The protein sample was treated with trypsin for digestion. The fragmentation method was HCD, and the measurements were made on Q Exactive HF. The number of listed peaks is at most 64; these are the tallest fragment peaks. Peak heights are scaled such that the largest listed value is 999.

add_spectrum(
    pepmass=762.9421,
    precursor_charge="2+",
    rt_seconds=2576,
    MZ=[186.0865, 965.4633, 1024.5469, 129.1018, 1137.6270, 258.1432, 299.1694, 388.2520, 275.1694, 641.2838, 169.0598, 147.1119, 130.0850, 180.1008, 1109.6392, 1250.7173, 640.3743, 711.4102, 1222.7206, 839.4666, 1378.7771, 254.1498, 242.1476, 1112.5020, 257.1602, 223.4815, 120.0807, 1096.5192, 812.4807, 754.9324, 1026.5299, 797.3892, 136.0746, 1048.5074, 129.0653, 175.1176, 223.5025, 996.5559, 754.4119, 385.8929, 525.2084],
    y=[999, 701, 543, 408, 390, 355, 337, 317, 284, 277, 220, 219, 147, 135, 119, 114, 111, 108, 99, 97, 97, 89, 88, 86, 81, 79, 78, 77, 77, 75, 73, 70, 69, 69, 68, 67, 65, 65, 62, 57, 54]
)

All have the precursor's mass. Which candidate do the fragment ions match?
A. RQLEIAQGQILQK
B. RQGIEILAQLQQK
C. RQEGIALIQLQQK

The answer is RQLEIAQGQILQK, option A. b and y ions matched in the spectrum: 10 for A, 4 for B and 4 for C.

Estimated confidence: 99%
Labelled peaks: 129.1018: y1-H2O, 130.0850: y1-NH3, 147.1119: y1, 257.1602: y2-H2O, 258.1432: y2-NH3, 275.1694: y2, 299.1694: int. GQI, 388.2520: y3, 640.3743: b5, 711.4102: b6, 839.4666: b7, 996.5559: a9, 1024.5469: b9, 1109.6392: a10, 1137.6270: b10, 1222.7206: a11, 1250.7173: b11, 1378.7771: b12